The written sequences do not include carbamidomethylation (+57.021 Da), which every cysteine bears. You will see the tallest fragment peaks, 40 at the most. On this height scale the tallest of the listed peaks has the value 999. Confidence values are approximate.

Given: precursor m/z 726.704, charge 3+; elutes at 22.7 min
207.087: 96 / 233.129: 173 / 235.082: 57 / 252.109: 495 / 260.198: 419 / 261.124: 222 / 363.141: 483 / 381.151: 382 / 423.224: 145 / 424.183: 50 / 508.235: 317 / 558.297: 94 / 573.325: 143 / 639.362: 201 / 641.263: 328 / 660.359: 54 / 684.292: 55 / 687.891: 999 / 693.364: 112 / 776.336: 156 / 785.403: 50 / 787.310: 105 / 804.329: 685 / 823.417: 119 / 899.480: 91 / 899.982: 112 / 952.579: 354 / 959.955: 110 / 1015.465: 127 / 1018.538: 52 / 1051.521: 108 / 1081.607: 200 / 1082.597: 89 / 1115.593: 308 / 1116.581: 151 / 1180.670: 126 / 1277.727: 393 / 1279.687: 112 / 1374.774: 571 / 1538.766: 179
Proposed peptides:
1. HNEPYYPPVEPARPVGDLK: strong
PTMs: none
Molecular formula: C100H148N26O29
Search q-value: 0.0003
Order not fixed by the main ion series: H1-N2, P4-Y5, E10-D17, L18-K19
Annotated peaks: [(260.198, "y2"), (1081.607, "y10"), (1180.670, "y11"), (1277.727, "y12"), (639.362, "y12 2+"), (1374.774, "y13"), (687.891, "y13 2+"), (899.480, "y16 2+"), (252.109, "b2"), (381.151, "b3"), (641.263, "b5"), (804.329, "b6"), (959.955, "b17 2+"), (235.082, "b2-NH3"), (363.141, "b3-H2O"), (787.310, "b6-NH3"), (776.336, "a6"), (233.129, "internal-PY-CO"), (261.124, "internal-PY"), (423.224, "internal-PPVE"), (424.183, "internal-PYY"), (899.982, "y16 2+ iso1")]

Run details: Enzyme: trypsin. MS instrument: Q Exactive | fragmentation: HCD.